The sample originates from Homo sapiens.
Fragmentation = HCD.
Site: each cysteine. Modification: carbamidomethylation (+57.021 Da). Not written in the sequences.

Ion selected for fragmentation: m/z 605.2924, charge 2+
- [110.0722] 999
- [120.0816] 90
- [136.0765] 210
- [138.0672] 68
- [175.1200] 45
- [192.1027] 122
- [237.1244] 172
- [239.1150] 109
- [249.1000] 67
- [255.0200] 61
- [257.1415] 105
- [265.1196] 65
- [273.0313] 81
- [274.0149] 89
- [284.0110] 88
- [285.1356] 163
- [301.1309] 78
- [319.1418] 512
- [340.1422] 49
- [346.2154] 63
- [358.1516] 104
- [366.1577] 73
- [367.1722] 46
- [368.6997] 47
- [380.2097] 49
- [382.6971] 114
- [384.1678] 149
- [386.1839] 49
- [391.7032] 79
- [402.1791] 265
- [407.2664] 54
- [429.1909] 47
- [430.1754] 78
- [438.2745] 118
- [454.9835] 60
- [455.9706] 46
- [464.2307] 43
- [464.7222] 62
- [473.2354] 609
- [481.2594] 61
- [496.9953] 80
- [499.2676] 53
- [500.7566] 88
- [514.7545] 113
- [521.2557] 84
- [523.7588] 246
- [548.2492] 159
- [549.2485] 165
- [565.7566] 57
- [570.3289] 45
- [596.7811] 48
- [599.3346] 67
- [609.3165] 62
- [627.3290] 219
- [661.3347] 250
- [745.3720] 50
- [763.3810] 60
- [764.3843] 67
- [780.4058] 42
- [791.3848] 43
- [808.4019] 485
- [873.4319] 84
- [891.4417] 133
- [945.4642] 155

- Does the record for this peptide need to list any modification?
  No, none.

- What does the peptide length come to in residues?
  It contains 9 residues.

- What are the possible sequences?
  * YTHFLTQHY	0.99

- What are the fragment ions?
  110.07 is immonium H, 120.08 is immonium F, 136.08 is immonium Y, 237.12 is a2, 239.12 is internal TH, 257.14 is internal HF-CO, 265.12 is b2, 285.14 is internal HF, 301.13 is y2-H2O, 319.14 is y2, 367.17 is internal TQH, 384.17 is b3-H2O, 386.18 is internal THF, 402.18 is b3, 429.19 is y3-H2O, 430.18 is y3-NH3, 464.23 is y7-H2O^2+, 464.72 is y7-NH3^2+, 473.24 is y7^2+, 499.27 is internal THFL, 514.75 is b8^2+, 521.26 is a4, 523.76 is y8^2+, 548.25 is y4, 549.25 is b4, 596.78 is precursor-NH3^2+, 661.33 is y5, 745.37 is b6-H2O, 763.38 is b6, 808.40 is y6, 873.43 is b7-H2O, 891.44 is b7, 945.46 is y7

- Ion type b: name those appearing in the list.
  b2, b3, b4, b6, b7 and b8.

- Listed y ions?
  y2, y4, y5, y6, y7 and y8.